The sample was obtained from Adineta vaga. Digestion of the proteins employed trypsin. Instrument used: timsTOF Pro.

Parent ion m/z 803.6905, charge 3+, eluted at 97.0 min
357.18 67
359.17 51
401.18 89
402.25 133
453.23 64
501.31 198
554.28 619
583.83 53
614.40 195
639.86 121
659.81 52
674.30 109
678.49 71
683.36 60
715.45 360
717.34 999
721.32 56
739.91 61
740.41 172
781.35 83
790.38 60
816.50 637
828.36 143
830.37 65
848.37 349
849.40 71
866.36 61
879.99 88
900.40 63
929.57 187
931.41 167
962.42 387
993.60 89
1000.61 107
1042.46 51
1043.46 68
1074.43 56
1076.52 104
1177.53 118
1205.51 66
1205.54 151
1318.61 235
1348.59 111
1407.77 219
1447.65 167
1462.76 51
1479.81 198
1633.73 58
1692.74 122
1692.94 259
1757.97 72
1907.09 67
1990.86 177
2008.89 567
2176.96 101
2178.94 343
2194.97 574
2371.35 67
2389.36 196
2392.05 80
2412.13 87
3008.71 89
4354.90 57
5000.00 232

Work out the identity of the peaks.
- y3, 453.23
- y4, 554.28
- y5, 717.34
- y5²⁺, 359.17
- y6, 848.37
- y7, 962.42
- y12, 1633.73
- y14²⁺, 931.41
- y15, 2008.89
- y16, 2194.97
- b3, 401.18
- b8, 1042.46
- b9, 1205.54
- b10, 1318.61
- b10²⁺, 659.81
- b11, 1447.65
- b12²⁺, 781.35
- b13, 1692.74
- y6-H2O, 830.37
- y8-NH3, 1074.43
- y13-NH3²⁺, 866.36
- y15-H2O, 1990.86
- y16-H2O, 2176.96
- a9, 1177.53
- LEN internal, 357.18

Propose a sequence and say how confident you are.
{"DVWFLDHEYLENMYTMFR": 0.99}

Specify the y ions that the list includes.
y3, y4, y5, y6, y7, y12, y14, y15 and y16.

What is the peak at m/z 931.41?
Identity of m/z 931.41: y14²⁺ - the last 14 residues (LDHEYLENMYTMFR), charge 2+.

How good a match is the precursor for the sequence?
The m/z should be 803.6941 in theory, so the error is -4.5 ppm.

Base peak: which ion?
Peak m/z 717.34 -> y5: the last 5 residues (YTMFR), charge 1+.